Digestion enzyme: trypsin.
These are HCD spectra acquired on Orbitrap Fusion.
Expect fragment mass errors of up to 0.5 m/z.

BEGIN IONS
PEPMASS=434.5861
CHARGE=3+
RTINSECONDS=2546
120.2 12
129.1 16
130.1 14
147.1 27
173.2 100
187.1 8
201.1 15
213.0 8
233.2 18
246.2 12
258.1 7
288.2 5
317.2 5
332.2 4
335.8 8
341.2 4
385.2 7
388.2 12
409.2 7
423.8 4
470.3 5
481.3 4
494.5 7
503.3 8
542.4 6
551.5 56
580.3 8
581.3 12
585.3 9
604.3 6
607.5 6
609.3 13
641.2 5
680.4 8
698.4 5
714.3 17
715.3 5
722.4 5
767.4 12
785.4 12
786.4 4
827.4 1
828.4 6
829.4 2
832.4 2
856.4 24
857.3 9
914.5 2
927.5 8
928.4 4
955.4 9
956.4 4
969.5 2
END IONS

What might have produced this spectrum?
1. SIIRDLTDAAVK 99%

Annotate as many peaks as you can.
y1-18 (129.1) | y1 (147.1) | a2 (173.2) | b2 (201.1) | y2 (246.2) | y3 (317.2) | y4 (388.2) | b4 (470.3) | y5 (503.3) | y10-18^2+ (542.4) | y10^2+ (551.5) | b5 (585.3) | y6 (604.3) | b6-18 (680.4) | b6 (698.4) | y8 (832.4) | b8 (914.5)